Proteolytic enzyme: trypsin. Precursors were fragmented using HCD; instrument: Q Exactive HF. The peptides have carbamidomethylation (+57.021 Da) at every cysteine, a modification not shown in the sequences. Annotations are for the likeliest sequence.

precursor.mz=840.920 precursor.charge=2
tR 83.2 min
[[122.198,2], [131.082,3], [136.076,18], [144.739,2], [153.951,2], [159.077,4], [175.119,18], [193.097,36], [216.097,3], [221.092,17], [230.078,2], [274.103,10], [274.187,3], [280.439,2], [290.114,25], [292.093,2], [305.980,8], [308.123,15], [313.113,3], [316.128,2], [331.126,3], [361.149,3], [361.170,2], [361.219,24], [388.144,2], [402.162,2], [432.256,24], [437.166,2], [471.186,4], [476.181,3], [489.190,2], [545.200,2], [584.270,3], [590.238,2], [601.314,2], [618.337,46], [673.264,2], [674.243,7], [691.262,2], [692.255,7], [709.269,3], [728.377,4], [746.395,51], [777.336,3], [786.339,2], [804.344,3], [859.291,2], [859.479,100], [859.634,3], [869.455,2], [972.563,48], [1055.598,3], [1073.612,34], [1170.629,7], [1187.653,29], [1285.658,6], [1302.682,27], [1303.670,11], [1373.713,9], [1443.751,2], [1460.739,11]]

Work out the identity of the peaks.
{"y7": 859.479, "y6": 746.395, "y8": 972.563, "y5": 618.337, "a2": 193.097, "y9": 1073.612, "y10": 1187.653, "y11": 1302.682, "b3-H2O": 290.114, "y3": 361.219, "y4": 432.256, "immonium Y": 136.076, "y1": 175.119, "b2": 221.092, "b3": 308.123, "y13": 1460.739, "internal SAD": 274.103, "y12": 1373.713, "b7-NH3": 692.255, "y10-NH3": 1170.629, "y11-NH3": 1285.658, "internal SA": 159.077, "y6-H2O": 728.377, "y2": 274.187, "b8-H2O": 804.344, "internal DNT-H2O": 313.113, "b4-H2O": 361.149, "y9-H2O": 1055.598, "internal SA-CO": 131.082, "internal NT": 216.097, "internal DNT": 331.126, "b5-H2O": 476.181, "y5-NH3": 601.314, "b7-H2O": 691.262, "internal SADN": 388.144, "internal YSAD": 437.166, "internal ADNT": 402.162, "internal DN": 230.078}

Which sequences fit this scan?
GYSADNTILQWASVR
Confidence in the match: confident

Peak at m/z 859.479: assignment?
m/z 859.479 represents y7, namely the last 7 residues (LQWASVR), charge 1+.